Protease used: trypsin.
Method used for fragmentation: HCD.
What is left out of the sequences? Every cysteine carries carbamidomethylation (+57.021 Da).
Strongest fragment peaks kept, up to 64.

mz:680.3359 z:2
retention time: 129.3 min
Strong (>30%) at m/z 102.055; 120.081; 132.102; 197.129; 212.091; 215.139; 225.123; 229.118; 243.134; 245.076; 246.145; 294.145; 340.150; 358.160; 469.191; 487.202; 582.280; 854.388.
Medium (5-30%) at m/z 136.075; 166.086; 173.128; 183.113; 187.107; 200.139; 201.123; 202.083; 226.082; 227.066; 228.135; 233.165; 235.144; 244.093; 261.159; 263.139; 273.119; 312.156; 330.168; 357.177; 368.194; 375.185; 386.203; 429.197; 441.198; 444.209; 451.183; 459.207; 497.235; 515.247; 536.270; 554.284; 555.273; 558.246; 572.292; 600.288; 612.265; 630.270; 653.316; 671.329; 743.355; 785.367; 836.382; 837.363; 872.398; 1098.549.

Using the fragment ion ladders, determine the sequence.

The precursor ion at m/z 680.3359 carries charge 2+, so its neutral mass is 1358.657 Da.

y series | from C-terminus | start H2O + H+ (19.018):
y1 132.102: +113.084 = L/I
y2 246.145: +114.043 = N
y3 375.185: +129.040 = E
Interval from the last y ion to the full peptide (MH+): 984.48 = a stretch that the mass alone does not identify

b fragments, read from the N-terminus, starting with one proton (1.007):
b2 243.134: +242.127 = tentatively E + L/I, or K + N, order unknown
b3 358.160: +115.026 = D
b4 487.202: +129.042 = E
b5 600.288: +113.086 = L/I
b6 671.329: +71.041 = A
b7 785.367: +114.038 = N
b8 872.398: +87.031 = S

The complement of y 375.185 lies 113.09 from b 872.398: L/I

Partial sequence: <gap 242.127>DELANSLENL. Read L as L or I.

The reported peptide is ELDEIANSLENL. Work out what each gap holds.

242.127 Da is EL, whose residues add up to 242.127.
The whole peptide comes to 1358.657 Da, against 1358.657 measured.

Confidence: 99%
Fragment matches: y1 +L (132.102); y2 +N (246.145); y3 +E (375.185); b2 +EL (243.134); b3 +D (358.160); b4 +E (487.202); b5 +I (600.288); b6 +A (671.329); b7 +N (785.367); b8 +S (872.398); y2-H2O (228.135); y2-NH3 (229.118); y3-H2O (357.177); y7-NH3 (743.355); b2-H2O (225.123); b3-H2O (340.150); b4-H2O (469.191); b5-H2O (582.280); b6-H2O (653.316); b8-H2O (854.388); a1 (102.055); a2 (215.139); a3 (330.168); a4 (459.207); a5 (572.292); SL-CO internal (173.128); SL-H2O internal (183.113); SL internal (201.123); NS internal (202.083); EN-H2O internal (226.082); DE-H2O internal (227.066); EN internal (244.093); DE internal (245.076); ANS internal (273.119); IANS internal (386.203); DEIA internal (429.197); NSLE internal (444.209)